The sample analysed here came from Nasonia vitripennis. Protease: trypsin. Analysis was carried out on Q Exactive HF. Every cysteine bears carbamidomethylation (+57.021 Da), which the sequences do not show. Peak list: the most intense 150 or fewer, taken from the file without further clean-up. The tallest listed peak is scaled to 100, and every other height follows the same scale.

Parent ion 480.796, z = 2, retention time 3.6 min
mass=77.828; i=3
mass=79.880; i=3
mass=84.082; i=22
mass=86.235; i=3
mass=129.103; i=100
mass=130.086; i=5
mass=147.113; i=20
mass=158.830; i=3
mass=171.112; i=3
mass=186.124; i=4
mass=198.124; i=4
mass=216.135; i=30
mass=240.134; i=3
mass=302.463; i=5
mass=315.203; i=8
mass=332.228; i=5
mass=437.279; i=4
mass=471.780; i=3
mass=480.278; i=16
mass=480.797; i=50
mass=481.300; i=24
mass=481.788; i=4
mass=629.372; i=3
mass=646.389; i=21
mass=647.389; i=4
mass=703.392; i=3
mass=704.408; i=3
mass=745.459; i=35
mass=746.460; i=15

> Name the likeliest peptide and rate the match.
SKVNTVGKK (confidence 99%)

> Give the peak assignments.
129.103 [y1-H2O]; 480.797 [p²⁺]; 745.459 [y7]; 216.135 [b2]; 481.300 [p²⁺ iso1]; 84.082 [Imm-K-NH3]; 646.389 [y6]; 147.113 [y1]; 746.460 [y7 iso1]; 315.203 [b3]; 130.086 [y1-NH3]; 332.228 [y3]; 198.124 [b2-H2O]; 186.124 [internal GK]; 437.279 [y8²⁺]; 647.389 [y6 iso1]

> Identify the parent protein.
Dipeptidyl peptidase 3 (100117644, A0A7M7H393), residues 657 to 665.

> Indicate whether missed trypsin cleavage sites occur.
2 missed: after K2 and K8.

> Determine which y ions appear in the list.
y1, y3, y6, y7 and y8.